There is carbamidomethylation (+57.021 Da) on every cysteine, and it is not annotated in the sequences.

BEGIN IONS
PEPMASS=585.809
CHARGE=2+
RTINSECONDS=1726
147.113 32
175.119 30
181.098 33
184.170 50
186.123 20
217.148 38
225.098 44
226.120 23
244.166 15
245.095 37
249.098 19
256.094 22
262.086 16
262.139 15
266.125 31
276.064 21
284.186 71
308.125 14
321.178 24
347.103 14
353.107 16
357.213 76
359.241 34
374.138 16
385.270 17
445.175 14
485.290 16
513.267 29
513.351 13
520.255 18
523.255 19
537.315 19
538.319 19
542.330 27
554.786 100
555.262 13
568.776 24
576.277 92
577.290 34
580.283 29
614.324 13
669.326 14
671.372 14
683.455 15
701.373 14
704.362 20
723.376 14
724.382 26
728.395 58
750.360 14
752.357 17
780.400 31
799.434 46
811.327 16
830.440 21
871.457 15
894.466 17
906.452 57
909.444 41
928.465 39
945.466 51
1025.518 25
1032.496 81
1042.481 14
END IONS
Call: EGGEDGILRPK
Posterior probability: 0.90
Modifications: none | Formula: C49H83N15O18 | Cleavages seen: 4 of 10 | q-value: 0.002 | Species: Bos taurus | Measured neutral mass: 1169.603 Da | Order taken from the database: E1-D5, G6-I7, L8-R9
What each peak is: 147.11 (y1+), 244.17 (y2+), 513.35 (y4+), 683.46 (y6+), 909.44 (b9-H2O+), 577.29 (p-NH3++)
Probable co-eluting peptide: M[+15.9949]PEAGEGKPQI, charge 2, m/z 586.78; its peaks: 245.10 (b2+), 357.21 (y3+), 374.14 (b3+), 445.18 (b4+), 542.33 (y5+), 671.37 (y6+), 728.40 (y7+), 799.43 (y8+)

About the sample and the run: The sample comes from Bos taurus. Sample conditions: material: testes parenchyma. Protein cleavage by trypsin. Fragmentation was carried out by HCD, with Q Exactive as the instrument.